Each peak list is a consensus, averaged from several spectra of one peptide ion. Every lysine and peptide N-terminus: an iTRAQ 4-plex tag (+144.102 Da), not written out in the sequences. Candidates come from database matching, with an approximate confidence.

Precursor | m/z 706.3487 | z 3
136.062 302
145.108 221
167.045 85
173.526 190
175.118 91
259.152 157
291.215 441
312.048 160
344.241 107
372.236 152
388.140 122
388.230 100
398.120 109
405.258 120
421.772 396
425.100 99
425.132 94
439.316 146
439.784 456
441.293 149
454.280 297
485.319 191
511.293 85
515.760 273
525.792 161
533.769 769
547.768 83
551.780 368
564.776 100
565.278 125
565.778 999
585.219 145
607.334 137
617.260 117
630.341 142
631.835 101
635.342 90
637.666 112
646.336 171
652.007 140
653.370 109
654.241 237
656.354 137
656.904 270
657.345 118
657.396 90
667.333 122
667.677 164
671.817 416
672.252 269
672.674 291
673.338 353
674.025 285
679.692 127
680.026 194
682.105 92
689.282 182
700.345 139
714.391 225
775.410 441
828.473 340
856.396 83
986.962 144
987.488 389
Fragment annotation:
565.78 → b7^2
775.41 → y5
291.22 → y1
671.82 → b9^2
987.49 → y7
454.28 → y2
672.25 → b4-18
714.39 → y10^2
145.11 → whole tag
441.29 → internal PAK
585.22 → b3-18
630.34 → y8^2
700.35 → prec-18^3
388.14 → b1
653.37 → internal PAKPD
Matches:
- Y(ph)QSSPAKPDSSFYK | 90%
- YQSS(ph)PAKPDSSFYK | 5%
Chemical formula: C85[13C]9H142N20[15N]3O30P | Explained intensity: 33% | Bonds covered: 7 of 13 | Order not fixed by the main ion series: Q2-S4, P5-A6, P8-D9, S10-F12

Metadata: The sample material stems from Plasmodium falciparum. Fragmentation method: HCD.